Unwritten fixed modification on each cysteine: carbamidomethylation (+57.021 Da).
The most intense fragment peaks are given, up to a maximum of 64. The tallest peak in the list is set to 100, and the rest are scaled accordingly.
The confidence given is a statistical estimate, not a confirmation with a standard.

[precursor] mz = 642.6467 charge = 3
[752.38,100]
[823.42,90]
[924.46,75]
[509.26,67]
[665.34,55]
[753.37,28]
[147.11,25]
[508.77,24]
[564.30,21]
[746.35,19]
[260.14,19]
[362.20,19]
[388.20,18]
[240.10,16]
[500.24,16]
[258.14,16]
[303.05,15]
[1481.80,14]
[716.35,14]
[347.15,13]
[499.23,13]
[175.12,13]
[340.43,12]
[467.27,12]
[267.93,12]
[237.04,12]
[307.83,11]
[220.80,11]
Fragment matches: 147.11 is y1; 258.14 is y2-17; 260.14 is b2; 362.20 is y3; 388.20 is b3; 499.23 is b4-18; 564.30 is y5; 665.34 is y6; 746.35 is b6; 752.38 is y7; 823.42 is y8; 924.46 is y9
ID: MKQETQQQTASTTTSQK (almost certain, 99%)
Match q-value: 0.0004
Measured neutral mass: 1924.918 Da

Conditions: Recorded for this sample: organism: human gut metagenome; material: feces; clinical group: healthy; extract: protein fraction from sequential DNA/RNA/protein extraction, in-gel tryptic digest. Enzymatic digestion was performed using trypsin. Tandem mass spectra were obtained on Q Exactive HF.